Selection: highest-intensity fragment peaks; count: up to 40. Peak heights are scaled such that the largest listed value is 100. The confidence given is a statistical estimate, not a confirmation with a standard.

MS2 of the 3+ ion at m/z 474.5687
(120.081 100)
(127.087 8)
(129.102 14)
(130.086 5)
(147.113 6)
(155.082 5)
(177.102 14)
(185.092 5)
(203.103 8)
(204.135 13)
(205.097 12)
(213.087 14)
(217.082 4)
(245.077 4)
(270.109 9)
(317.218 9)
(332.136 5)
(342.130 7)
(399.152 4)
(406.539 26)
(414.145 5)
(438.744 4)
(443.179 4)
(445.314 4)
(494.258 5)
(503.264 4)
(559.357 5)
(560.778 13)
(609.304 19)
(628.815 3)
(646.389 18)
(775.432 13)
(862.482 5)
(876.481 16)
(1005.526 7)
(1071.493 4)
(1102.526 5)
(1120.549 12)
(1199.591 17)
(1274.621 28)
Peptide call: FGPDETESNKLGK
Confidence in the match: very strong, 99%
Competing matches: n/a
Modified residues: none | Formula: C61H96N16O23 | Precursor mass error: +0.6 ppm | Intensity explained: 93% | Bond coverage: 12 of 12 | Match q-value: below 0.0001 | Protein match: Phosphoketolase (SMACR_06396, A0A8S8ZI62) | Taxon: Sordaria macrospora | Specificity: one end was not made by the enzyme | Residues whose order the peaks leave open: none
Annotation:
120.081  F immonium
1274.621  y12
406.539  y11+++
609.304  y11++
646.389  y6
1199.591  y11-H2O
876.481  y8
177.102  a2
213.087  int(PD)
129.102  y1-H2O
775.432  y7
204.135  y2
560.778  y10++
205.097  b2
1120.549  y10
317.218  y3
270.109  int(GPD)
127.087  int(GP-CO)
1005.526  y9
342.130  int(PDE)
147.113  y1
494.258  y9-H2O++
155.082  int(GP)
130.086  y1-NH3
559.357  y5
185.092  int(PD-CO)
443.179  int(PDET)
245.077  int(DE)
445.314  y4
217.082  int(ES)
503.264  y9++
438.744  y8++
399.152  int(GPDE)
628.815  y12-H2O++

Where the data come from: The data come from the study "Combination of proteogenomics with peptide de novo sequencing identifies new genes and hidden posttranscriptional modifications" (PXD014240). Source species: Sordaria macrospora. Conditions of this sample: strain: R19027 (wild type); genotype: wild type; genome: PRJNA391581; material: mycelium; time: 7 days; medium: BMM liquid medium; method: trypsin digestion, pH 8. Cleaved with trypsin.